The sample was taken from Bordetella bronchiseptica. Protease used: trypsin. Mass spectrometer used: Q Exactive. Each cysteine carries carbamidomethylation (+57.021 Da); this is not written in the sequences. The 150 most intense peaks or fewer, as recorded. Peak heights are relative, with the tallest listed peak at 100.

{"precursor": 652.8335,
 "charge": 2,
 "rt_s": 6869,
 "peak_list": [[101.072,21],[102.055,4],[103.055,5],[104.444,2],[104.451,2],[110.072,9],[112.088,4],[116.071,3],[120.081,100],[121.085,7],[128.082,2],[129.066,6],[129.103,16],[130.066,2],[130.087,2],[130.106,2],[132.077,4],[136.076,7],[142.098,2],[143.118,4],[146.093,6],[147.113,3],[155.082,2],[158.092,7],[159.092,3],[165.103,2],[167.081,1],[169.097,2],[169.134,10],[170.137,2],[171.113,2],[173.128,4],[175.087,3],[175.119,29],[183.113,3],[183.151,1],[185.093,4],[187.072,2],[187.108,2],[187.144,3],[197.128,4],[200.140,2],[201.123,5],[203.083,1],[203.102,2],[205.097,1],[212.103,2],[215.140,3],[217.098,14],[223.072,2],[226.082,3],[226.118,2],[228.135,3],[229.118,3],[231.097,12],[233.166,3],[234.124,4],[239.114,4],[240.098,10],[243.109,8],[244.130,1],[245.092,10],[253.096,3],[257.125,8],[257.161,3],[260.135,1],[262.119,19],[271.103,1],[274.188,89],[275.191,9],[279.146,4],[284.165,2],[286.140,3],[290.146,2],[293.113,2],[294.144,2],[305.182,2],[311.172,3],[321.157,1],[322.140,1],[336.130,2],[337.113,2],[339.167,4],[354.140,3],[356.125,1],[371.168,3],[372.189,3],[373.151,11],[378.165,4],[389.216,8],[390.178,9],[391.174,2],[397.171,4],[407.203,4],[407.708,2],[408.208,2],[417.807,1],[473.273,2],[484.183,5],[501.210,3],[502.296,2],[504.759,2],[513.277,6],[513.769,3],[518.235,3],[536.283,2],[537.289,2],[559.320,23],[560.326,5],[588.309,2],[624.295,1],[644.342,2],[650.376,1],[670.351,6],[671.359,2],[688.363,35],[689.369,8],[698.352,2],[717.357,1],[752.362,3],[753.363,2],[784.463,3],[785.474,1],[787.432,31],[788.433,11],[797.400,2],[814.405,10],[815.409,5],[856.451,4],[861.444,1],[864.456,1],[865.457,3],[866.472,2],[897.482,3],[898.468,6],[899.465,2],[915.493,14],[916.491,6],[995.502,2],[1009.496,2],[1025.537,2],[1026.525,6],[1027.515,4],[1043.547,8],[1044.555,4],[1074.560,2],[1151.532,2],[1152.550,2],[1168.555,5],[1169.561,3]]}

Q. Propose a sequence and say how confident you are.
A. FNQQVEGLDVR
Probability correct: 99%

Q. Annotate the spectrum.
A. 175.119 is y1 | 274.188 is y2 | 389.216 is y3 | 502.296 is y4 | 559.320 is y5 | 688.363 is y6 | 787.432 is y7 | 915.493 is y8 | 1043.547 is y9 | 262.119 is b2 | 390.178 is b3 | 518.235 is b4 | 158.092 is y1-NH3 | 257.161 is y2-NH3 | 372.189 is y3-NH3 | 670.351 is y6-H2O | 897.482 is y8-H2O | 898.468 is y8-NH3 | 1025.537 is y9-H2O | 1026.525 is y9-NH3 | 513.277 is y9-H2O 2+ | 513.769 is y9-NH3 2+ | 245.092 is b2-NH3 | 373.151 is b3-NH3 | 501.210 is b4-NH3 | 234.124 is a2 | 143.118 is internal GL-CO | 171.113 is internal GL | 187.072 is internal EG | 200.140 is internal QV-CO | 201.123 is internal VE-CO | 228.135 is internal QV | 229.118 is internal VE | 243.109 is internal NQ | 257.125 is internal QQ | 286.140 is internal VEG | 371.168 is internal NQQ | 101.072 is imm Q | 102.055 is imm E | 112.088 is imm R-NH3 | 120.081 is imm F | 121.085 is imm F 13C | 275.191 is y2 13C | 560.326 is y5 13C | 671.359 is y6-H2O 13C | 689.369 is y6 13C | 788.433 is y7 13C | 899.465 is y8-NH3 13C | 916.491 is y8 13C | 1044.555 is y9 13C